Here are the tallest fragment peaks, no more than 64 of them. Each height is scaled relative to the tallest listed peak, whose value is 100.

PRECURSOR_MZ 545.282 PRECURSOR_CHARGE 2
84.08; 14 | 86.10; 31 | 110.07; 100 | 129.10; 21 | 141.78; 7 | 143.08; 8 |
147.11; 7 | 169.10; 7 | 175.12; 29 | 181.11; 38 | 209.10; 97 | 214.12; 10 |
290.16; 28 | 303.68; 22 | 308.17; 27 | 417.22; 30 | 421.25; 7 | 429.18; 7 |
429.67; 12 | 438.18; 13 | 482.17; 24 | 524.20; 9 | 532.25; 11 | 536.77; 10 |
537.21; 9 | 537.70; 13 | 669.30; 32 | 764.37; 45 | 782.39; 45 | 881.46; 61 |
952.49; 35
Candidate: HAVLHDQNR
Confidence in the match: near certain, 99%
Mods: none
Monoisotopic mass: 1088.5475 Da
Explained intensity: 77%
Backbone bonds with an ion: 7 of 8
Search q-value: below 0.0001
Order not shown by the fragments: Q7-N8
Identified fragments: 110.07 [immonium H], 209.10 [b2], 881.46 [y7], 764.37 [y6-H2O], 782.39 [y6], 181.11 [a2], 952.49 [y8], 669.30 [y5], 86.10 [immonium L/I], 417.22 [y3], 175.12 [y1], 290.16 [b3-H2O], 308.17 [b3], 532.25 [y4], 536.77 [precursor-NH3++], 421.25 [b4]

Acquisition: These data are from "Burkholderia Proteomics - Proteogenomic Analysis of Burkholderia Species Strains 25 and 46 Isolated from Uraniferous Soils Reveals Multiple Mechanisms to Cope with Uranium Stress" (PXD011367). Sample origin: Burkholderia sp. H5.7(2011). Sample details: strain: SRS-46; genome: SAMN08567954; material: cells; treatment: untreated (no uranium); dose: 0 µM uranium; time: 1 day; medium: 4 M medium with 0.04% yeast extract. Digestion of the proteins employed trypsin. Analysis was carried out on Q Exactive.